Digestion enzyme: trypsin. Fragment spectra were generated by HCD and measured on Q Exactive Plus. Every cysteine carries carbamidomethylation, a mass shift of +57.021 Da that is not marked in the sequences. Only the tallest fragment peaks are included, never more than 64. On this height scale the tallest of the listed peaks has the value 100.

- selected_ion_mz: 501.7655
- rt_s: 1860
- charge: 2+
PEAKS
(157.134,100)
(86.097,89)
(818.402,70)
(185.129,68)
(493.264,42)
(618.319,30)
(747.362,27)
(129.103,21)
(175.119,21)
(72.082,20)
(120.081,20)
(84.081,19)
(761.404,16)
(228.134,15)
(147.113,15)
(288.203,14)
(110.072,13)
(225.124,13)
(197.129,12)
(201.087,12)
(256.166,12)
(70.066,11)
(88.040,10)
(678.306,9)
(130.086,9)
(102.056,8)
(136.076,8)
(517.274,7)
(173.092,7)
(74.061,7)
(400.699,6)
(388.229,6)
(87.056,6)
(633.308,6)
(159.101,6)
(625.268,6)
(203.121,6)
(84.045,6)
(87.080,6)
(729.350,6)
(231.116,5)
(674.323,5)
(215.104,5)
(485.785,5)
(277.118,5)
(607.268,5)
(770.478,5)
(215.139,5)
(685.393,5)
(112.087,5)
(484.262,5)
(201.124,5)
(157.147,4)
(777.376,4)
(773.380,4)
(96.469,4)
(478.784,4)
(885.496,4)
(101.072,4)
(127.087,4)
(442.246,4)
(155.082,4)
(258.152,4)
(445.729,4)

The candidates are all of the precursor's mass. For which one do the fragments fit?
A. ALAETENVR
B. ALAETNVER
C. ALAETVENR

ALAETENVR, labeled A. b and y ions with a match: 9 for A, 7 for B and 7 for C.

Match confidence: 99%
Assigned peaks:
157.13,a2
86.10,Imm-L/I
818.40,y7
185.13,b2
618.32,y5
747.36,y6
175.12,y1
72.08,Imm-V
201.09,int. AE
256.17,b3
102.06,Imm-E
517.27,y4
173.09,int. AE-28
74.06,Imm-T
400.70,y7-18^2
388.23,y3
87.06,Imm-N
84.05,Imm-E-18
729.35,b7
112.09,Imm-R-17